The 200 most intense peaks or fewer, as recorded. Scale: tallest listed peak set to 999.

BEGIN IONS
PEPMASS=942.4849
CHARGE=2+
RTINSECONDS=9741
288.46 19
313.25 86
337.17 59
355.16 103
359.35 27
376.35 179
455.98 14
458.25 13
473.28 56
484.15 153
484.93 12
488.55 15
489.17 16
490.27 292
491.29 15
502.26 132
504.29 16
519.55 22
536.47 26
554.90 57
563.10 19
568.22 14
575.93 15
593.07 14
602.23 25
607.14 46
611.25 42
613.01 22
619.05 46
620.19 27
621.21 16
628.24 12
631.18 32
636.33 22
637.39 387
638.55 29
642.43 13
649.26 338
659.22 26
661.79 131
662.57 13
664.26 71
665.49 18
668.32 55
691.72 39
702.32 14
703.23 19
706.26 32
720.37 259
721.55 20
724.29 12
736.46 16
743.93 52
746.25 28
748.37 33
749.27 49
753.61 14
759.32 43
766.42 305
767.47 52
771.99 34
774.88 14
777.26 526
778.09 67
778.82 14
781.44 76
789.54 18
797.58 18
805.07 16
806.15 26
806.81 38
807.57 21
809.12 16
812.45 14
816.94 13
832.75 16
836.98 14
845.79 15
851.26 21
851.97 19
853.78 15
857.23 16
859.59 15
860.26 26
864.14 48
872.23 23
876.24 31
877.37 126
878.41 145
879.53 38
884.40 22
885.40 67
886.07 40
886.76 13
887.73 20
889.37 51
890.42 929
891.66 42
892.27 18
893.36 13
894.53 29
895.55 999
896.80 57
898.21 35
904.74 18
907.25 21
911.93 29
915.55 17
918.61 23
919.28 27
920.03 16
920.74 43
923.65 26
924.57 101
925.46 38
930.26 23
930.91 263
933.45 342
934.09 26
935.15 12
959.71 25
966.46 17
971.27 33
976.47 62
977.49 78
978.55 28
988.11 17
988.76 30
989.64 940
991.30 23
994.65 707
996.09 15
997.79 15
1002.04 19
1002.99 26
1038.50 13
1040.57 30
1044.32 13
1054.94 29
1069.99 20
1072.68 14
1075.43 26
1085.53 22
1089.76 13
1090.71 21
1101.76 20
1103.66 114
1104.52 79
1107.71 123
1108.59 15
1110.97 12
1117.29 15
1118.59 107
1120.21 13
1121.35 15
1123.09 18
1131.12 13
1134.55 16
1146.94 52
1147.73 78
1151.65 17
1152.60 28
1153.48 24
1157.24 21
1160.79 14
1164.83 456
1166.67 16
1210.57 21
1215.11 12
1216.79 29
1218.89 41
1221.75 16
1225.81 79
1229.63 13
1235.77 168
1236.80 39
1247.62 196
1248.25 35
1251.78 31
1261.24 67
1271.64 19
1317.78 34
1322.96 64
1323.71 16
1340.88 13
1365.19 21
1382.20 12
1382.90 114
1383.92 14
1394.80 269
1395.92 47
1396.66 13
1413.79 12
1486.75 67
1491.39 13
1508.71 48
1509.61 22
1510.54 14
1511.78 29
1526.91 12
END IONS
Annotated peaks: y1 at 376.35; y2 at 490.27; y3 at 637.39; y4 at 766.42; y5 at 895.55; y6 at 994.65; y7 at 1107.71; y8 at 1164.83; y9 at 1235.77; y10 at 1382.90; y11 at 1511.78; b5 at 502.26; b6 at 649.26; b7 at 720.37; b8 at 777.26; b9 at 890.42; b10 at 989.64; b11 at 1118.59; b12 at 1247.62; b13 at 1394.80; b14 at 1508.71; y1-NH3 at 359.35; y5-NH3 at 878.41; y8-NH3 at 1147.73; b4-H2O at 355.16; b5-H2O at 484.15; b8-H2O at 759.32; y5-H2O or y14-H2O++ at 877.37; p-H2O++ at 933.45; y2 13C at 491.29; y3 13C at 638.55; b7 13C at 721.55; y4 13C at 767.47; b8 13C at 778.09; y5-NH3 13C at 879.53; y7 13C at 1108.59; y9 13C at 1236.80; y10 13C at 1383.92; b13 13C at 1395.92; b14 13C at 1509.61
Possible identities: {"(+42.01)-AASTEFAGLVEEFNK(+229.16)": 0.99}
Modified residues: acetylation on the N-terminus and a TMT 6/10/11-plex tag on K15 | Molecular formula: C82[13C]4H131N18[15N]O28 | Monoisotopic mass: 1882.9515 Da | Precursor mass error: +2.0 ppm | Matched intensity: 65% | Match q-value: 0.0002

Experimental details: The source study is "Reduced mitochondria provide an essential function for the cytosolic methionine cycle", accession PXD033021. The material is from Paratrimastix pyriformis. Recorded for this sample: material: cells; tmt channels: differential centrifugation subcellular fractions (LOPIT). The peptides come from proteins digested with trypsin. Measured on Orbitrap Fusion (CID). Expect fragment mass errors of up to 0.5 m/z.